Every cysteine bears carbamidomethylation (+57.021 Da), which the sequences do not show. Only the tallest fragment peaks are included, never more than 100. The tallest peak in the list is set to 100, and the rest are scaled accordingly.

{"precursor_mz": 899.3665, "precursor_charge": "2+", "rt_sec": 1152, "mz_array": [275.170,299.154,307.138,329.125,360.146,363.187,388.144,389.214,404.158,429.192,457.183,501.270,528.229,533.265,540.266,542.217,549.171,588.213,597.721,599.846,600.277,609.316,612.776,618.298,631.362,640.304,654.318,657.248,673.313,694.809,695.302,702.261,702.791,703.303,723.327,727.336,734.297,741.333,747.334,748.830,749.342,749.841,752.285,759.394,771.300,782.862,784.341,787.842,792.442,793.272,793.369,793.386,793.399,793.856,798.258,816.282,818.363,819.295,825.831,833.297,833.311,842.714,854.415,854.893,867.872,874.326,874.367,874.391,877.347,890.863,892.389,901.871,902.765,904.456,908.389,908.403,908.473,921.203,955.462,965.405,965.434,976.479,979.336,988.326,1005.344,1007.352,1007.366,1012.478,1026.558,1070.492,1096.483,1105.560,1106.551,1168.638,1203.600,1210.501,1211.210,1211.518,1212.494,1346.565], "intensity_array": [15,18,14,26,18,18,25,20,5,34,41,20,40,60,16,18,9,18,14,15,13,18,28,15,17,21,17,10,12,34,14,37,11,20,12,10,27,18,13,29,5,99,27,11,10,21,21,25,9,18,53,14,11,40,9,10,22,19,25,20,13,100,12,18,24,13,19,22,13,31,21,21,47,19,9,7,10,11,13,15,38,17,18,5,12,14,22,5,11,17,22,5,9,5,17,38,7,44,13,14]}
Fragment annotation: y2 at 275.170 | y4 at 389.214 | y6 at 533.265 | y8 at 793.386 | y9 at 908.403 | y10 at 965.434 | y11 at 1096.483 | y12 at 1210.501 | b4 at 329.125 | b6 at 457.183 | b7 at 588.213 | b8 at 702.261 | b9 at 833.311 | b11 at 1005.344 | b9-NH3 at 816.282 | b11-NH3 at 988.326 | a6 at 429.192 | precursor-NH3^2 at 890.863
Candidate sequences:
1. [Delta:H(2)C(2)]-MGGGGAMNMGDPYGSGGQK (85%)
2. another sequence or form (15%)
Theoretical neutral mass: 1796.7280 Da; Mass error: -5.3 ppm; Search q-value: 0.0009

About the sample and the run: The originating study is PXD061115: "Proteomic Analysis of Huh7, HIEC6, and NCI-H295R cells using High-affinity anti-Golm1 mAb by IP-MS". Sample from Homo sapiens. enzyme=trypsin. Measurements were performed with Bruker Daltonics timsTOF series as the instrument.